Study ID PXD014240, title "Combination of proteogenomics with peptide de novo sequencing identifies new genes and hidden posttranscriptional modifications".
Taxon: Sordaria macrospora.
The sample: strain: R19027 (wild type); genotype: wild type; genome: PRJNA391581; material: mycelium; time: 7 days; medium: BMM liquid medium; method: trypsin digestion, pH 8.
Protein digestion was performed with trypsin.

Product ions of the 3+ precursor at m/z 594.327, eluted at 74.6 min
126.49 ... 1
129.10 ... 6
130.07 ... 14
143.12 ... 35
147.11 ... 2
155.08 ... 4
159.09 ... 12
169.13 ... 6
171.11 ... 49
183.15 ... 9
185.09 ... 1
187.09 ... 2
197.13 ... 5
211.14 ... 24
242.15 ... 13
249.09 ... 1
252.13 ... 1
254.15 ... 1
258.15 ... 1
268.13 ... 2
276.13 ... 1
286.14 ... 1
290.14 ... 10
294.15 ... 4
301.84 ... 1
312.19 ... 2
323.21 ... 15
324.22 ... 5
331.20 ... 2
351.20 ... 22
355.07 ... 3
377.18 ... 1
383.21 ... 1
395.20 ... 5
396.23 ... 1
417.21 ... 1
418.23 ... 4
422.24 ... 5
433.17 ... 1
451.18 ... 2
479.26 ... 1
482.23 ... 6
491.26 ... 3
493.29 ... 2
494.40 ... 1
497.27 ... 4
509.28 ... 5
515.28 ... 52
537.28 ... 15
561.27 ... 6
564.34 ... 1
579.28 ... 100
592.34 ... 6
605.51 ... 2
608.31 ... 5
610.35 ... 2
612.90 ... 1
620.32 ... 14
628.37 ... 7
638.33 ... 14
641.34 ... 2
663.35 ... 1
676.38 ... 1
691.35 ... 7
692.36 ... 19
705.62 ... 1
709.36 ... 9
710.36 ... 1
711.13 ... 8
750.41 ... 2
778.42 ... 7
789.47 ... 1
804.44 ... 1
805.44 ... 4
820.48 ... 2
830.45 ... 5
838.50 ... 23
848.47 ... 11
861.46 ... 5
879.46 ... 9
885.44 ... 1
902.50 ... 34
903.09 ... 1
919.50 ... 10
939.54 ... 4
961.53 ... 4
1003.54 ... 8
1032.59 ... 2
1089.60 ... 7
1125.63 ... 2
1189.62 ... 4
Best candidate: AVAPGPVWTPLIPSTM(ox)K
Confidence: 0.99
Close rivals: n/a
PTMs: oxidation on M16; Share of listed intensity explained: 76%; Cleavages seen: 13 of 16; Taxon: Sordaria macrospora; Peptide ends: one end was not made by the enzyme; Stretches of unproven order: A1-V2, P4-G5, P6-V7
Matched peaks: y1-H2O at 129.10; a2 at 143.12; y1 at 147.11; int. PG at 155.08; W immonium at 159.09; int. PV-CO at 169.13; b2 at 171.11; int. PL-CO at 183.15; int. PS at 185.09; int. PV at 197.13; int. PL at 211.14; b3 at 242.15; int. TM(ox) at 249.09; int. PGP at 252.13; int. GPV at 254.15; y5-CH4SO++ at 258.15; y5++ at 290.14; y2 at 294.15; int. TPL at 312.19; int. PLI at 324.22; y3-CH4SO at 331.20; int. PGPV at 351.20; y3-H2O at 377.18; int. PVW at 383.21; y3 at 395.20; b5 at 396.23; y4-CH4SO at 418.23; int. PSTM(ox) at 433.17; y4 at 482.23; y5-CH4SO at 515.28; int. PGPVW at 537.28; y5-H2O at 561.27; y5 at 579.28; b7 at 592.34; y6-CH4SO at 628.37; int. PGPVWT at 638.33; y6 at 692.36; b8 at 778.42; y7 at 805.44; y8-CH4SO at 838.50; b9-H2O at 861.46; y8 at 902.50; y9-CH4SO at 939.54; y9 at 1003.54; b11 at 1089.60; y10-CH4SO at 1125.63; y10 at 1189.62